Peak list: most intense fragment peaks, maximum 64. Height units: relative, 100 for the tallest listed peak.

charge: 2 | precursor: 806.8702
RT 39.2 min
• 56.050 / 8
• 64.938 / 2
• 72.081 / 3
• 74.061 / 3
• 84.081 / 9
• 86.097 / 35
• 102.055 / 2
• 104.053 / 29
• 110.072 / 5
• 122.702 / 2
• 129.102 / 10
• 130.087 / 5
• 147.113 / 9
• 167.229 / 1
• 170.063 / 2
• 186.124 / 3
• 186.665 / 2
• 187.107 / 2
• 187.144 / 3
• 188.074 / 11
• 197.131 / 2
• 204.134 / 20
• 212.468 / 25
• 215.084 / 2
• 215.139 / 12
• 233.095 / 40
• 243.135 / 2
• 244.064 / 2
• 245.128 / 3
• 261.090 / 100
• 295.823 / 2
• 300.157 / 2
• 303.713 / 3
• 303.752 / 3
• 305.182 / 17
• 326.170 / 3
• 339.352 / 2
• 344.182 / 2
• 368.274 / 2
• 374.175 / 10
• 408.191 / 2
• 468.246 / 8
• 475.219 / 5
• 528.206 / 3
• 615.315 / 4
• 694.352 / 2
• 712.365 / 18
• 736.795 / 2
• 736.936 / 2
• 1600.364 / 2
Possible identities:
* MEITSDSHPFYTGK	99%
PTMs: none
Molecular formula: C71H105N17O24S
Precursor mass error: +1.2 ppm
Matched intensity: 82%
Backbone bonds with an ion: 9 of 13
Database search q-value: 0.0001
Taxon: Fructobacillus tropaeoli
Order not shown by the fragments: M1-E2, S5-H8
Marked peaks: b2 (261.09), a2 (233.10), imm(L/I) (86.10), imm(M) (104.05), y2 (204.13), y6 (712.37), y3 (305.18), internal-IT (215.14), b3 (374.18), y1-H2O (129.10), y1 (147.11), imm(K-NH3) (84.08), y4 (468.25), y1-NH3 (130.09), b4 (475.22), imm(H) (110.07), y5 (615.32), internal-PF (245.13), y2-H2O (186.12), internal-EIT-H2O (326.17), internal-IT-CO (187.14), imm(T) (74.06), internal-EIT (344.18), internal-EI (243.14), y6-H2O (694.35), y2-NH3 (187.11), imm(E) (102.06), internal-PFY (408.19)

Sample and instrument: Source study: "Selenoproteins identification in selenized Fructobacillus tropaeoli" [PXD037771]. The biological material was derived from Fructobacillus tropaeoli. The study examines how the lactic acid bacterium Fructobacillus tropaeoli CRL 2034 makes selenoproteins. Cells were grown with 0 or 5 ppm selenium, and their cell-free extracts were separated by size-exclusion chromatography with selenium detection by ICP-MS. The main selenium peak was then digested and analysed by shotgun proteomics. Digestion protease: trypsin. Instrument used: Q Exactive HF. Fragmentation used: HCD.